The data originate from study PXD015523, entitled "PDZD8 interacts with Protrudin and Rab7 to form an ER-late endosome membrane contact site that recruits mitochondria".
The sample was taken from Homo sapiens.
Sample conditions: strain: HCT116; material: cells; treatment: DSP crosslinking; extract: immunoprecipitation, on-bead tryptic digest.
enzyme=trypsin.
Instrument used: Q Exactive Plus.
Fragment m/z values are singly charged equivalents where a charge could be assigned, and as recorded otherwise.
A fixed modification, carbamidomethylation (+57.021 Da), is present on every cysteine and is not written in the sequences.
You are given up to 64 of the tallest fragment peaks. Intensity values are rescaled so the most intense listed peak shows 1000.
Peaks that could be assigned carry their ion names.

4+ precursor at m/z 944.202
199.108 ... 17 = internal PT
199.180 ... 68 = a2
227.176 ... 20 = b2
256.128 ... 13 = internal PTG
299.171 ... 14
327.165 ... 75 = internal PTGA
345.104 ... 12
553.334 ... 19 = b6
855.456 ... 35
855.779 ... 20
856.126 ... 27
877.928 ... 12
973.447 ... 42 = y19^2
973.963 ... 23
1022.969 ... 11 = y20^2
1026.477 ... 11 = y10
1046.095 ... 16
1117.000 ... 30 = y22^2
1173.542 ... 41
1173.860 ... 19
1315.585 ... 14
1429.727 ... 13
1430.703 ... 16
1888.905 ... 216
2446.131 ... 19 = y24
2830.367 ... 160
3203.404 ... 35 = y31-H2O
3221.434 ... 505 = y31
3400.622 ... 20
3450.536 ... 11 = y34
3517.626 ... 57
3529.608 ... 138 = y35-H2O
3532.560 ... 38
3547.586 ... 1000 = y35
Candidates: {"LIPTGAPGSNEQYNVGMVGTHGLETSHADSFSGSISR": 0.90}
Mods: none; Chemical formula: C160H249N47O57S; Theoretical neutral mass: 3772.7751 Da; Explained intensity: 73%; Cleavages seen: 8 of 36; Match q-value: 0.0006; From protein: TRAF2 and NCK-interacting protein kinase (TNIK, Q9UKE5); Residues: 863-899; Precursor neutral mass: 3772.779 Da; Residues whose order the peaks leave open: T4-A6, P7-Y13, N14-V15, G16-M17, G19-H27, A28-R37